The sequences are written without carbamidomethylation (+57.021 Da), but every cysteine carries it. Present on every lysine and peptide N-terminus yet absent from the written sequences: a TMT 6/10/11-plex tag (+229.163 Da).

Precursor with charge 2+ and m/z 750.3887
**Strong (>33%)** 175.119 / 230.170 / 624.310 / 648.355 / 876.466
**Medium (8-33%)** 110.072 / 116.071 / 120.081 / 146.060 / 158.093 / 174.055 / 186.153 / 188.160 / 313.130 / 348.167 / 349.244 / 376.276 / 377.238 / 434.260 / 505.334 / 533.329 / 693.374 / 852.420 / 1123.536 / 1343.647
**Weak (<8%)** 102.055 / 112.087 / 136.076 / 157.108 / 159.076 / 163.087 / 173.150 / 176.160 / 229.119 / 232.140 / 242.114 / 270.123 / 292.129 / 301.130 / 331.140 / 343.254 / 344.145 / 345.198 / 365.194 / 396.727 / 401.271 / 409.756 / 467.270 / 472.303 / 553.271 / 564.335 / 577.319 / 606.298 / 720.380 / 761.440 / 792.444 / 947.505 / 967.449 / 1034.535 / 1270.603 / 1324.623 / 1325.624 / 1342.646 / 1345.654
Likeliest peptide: FGVDLDASTW[+3.9949]R
Est. probability: 0.90
Other contenders: n/a
Chemical formula: C64[13C]4H103N16[15N]O21 | Monoisotopic mass: 1498.7619 Da | Error: +0.6 ppm | Explained intensity: 69% | Precursor neutral mass: 1498.763 Da | Order taken from the database: none
Ions assigned:
230.170  tag ion
624.310  y5
648.355  b4
175.119  y1
876.466  b6
434.260  b2
852.420  y7
348.167  y2-NH3
377.238  b1
533.329  b3
349.244  a1
158.093  y1-NH3
505.334  a3
120.081  imm F
1123.536  y10
229.119  int(DL)
606.298  y5-H2O
112.087  imm R-NH3
292.129  int(TW[+3.9949])
947.505  b7
761.440  b5
365.194  y2
553.271  y4
344.145  int(DLD)
967.449  y8
1034.535  b8
157.108  y1-H2O
159.076  int(AS)

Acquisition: The sample was obtained from Mus musculus. Sample conditions: strain: C57BL/6 background; material: tibialis anterior muscle; health: mixed: healthy and Duchenne muscular dystrophy models; time: 80 weeks of age; multiplexed genotypes: wild type, mdx, mdx52 (3 mice each); fraction: IEF fraction 24. Proteins were subjected to digestion with trypsin. The mass spectrometer used was Q Exactive, with HCD as the fragmentation method.